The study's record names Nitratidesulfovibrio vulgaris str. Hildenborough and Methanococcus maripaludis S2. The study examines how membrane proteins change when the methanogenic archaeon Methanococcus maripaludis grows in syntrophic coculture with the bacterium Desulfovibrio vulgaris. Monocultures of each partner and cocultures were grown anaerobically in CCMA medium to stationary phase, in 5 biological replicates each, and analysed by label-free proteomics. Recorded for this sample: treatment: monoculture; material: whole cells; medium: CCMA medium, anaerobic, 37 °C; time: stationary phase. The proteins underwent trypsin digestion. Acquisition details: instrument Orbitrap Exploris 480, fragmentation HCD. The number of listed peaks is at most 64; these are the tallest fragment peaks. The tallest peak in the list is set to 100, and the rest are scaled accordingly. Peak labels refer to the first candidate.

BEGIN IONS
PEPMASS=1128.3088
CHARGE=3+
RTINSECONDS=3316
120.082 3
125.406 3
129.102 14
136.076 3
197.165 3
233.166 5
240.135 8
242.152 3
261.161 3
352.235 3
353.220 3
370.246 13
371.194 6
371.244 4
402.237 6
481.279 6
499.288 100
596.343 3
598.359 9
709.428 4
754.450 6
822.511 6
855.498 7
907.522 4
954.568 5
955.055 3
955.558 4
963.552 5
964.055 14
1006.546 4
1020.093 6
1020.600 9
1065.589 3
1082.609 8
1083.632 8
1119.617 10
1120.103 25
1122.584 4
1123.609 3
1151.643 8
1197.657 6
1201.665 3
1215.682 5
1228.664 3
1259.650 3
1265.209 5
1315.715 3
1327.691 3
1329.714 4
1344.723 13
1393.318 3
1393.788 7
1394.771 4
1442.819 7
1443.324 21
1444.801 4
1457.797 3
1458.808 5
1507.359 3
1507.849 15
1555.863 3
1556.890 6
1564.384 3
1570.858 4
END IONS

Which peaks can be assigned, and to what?
y(4)+ = 402.237, y(5)+ +P = 499.288, y(6)+ +V = 598.359, y(8)+ +GV = 754.450, y(9)+ +T = 855.498, y(10)+ +V = 954.568, y(13)+ +DGA = 1197.657, y(14)+ +F = 1344.723, y(15)+ +I = 1457.797, y(27)++ = 1458.808, b(3)+ +KQL = 370.246, b(5)+ +PE = 596.343, b(6)+ +I = 709.428, b(7)+ +L = 822.511, b(9)+ +QD = 1065.589, b(10)+ +Y = 1228.664, b(11)+ +T = 1329.714, b(13)+ +LI = 1555.863, b(16)++ +EKL = 963.552, b(17)++ +I = 1020.093, b(26)++ = 1442.819, y(1)-H2O+ = 129.102, y(5)-H2O+ = 481.279, y(14)-NH3+ = 1327.691, b(2)-NH3+ = 240.135, b(3)-H2O+ = 352.235, b(3)-NH3+ = 353.220, b(16)-NH3++ = 955.055, IF-CO internal = 233.166, QL internal = 242.152, IF internal = 261.161, imm(F) = 120.082, imm(Y) = 136.076, b(16)-NH3++ isotope = 955.558, b(17)++ isotope = 1020.600, b(26)++ isotope = 1443.324

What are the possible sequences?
{"KQLPEILQDYTLIEKLIFDGAVTGVVPPTGK": "very high, 99%"}

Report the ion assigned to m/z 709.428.
m/z 709.428 is due to b(6)+, that is, the first 6 residues (KQLPEI), charge 1+.